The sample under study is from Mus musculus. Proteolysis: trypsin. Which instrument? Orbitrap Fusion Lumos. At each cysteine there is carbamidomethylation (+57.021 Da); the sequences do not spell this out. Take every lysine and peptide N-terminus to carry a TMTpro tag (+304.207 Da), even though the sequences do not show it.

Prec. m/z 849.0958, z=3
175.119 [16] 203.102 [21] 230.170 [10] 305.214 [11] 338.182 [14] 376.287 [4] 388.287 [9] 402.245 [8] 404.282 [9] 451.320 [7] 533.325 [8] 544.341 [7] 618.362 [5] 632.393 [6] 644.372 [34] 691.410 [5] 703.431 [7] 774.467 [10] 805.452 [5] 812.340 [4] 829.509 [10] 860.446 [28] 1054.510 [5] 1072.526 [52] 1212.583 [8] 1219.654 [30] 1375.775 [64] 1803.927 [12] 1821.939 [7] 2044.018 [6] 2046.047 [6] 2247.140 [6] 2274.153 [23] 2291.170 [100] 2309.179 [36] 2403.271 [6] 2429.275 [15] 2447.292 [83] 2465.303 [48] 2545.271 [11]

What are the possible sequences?
1) VEVAAPAHRGT(+79.97)PDTDLEVQR (confident)

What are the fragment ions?
y1 175.119, cleaved tag 305.214, a1 376.287, y3 402.245, b1 404.282, b2 533.325, b9++ 618.362, b3 632.393, y5 644.372, b4 703.431, b5 774.467, y7 860.446, y9-H2O 1054.510, y9 1072.526, y11-H3PO4 1212.583, b11-H3PO4 1375.775, b15-H3PO4 1803.927, y19-H3PO4 2044.018, b17-H3PO4 2046.047, precursor 2545.271